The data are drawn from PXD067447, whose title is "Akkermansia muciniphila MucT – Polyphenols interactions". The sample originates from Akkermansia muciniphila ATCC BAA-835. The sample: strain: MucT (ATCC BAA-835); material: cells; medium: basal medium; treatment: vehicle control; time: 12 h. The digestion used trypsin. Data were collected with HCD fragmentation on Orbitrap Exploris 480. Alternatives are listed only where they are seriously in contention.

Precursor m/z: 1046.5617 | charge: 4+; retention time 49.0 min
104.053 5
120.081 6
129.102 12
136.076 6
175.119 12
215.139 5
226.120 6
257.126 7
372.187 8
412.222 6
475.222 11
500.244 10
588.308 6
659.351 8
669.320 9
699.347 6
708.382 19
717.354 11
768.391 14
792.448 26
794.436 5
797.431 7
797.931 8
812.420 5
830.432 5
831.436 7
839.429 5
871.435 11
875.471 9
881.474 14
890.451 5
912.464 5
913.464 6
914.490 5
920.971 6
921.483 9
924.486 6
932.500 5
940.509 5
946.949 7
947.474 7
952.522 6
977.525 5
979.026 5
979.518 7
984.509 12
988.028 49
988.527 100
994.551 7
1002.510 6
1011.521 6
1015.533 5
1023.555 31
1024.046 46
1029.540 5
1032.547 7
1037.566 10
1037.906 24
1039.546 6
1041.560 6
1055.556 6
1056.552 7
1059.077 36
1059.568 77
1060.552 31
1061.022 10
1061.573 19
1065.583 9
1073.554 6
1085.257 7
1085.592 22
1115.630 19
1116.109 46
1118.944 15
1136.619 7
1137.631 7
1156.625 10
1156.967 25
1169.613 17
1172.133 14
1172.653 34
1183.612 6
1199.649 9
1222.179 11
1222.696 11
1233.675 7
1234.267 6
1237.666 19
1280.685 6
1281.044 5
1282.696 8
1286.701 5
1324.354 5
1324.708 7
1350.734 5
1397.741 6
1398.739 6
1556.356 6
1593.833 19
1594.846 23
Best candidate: LTMELELTAAPEGKEQVLLAAPEGELLAVMKDGTVGFRR (0.90)
Backbone bonds with an ion: 15 of 38; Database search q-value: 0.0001; Protein match: Beta-hexosaminidase Amuc_2136 (Amuc_2136, B2UPR7); Position in protein: 627-665; Taxon: Akkermansia muciniphila
Peak identities:
- immonium M, 104.053
- immonium F, 120.081
- y1, 175.119
- b2, 215.139
- internal PEGK, 412.222
- b4, 475.222
- b5, 588.308
- internal PEGKEQ, 669.320
- b6-H2O, 699.347
- b6, 717.354
- y7, 792.448
- b7-H2O, 812.420
- b7, 830.432
- b16++, 871.435
- y8-NH3, 890.451
- b17-NH3++, 912.464
- b8-H2O, 913.464
- b17++, 920.971
- b18++, 977.525
- y18-H2O++, 979.026
- y18-NH3++, 979.518
- b9-H2O, 984.509
- y18++, 988.028
- y18++ isotope, 988.527
- b9, 1002.510
- y19++, 1023.555
- y29+++, 1037.566
- y29+++ isotope, 1037.906
- b10-H2O, 1055.556
- b10-H2O isotope, 1056.552
- y20++, 1059.077
- b10, 1073.554
- y22++, 1172.133
- b24-H2O++, 1237.666
Probably mixed in: GSVQQPVDIGQYLPFFAAR, charge 2, m/z 1047.05; its peaks: b4 372.187, b5 500.244, y6 708.382, y10 1169.613, y11 1282.696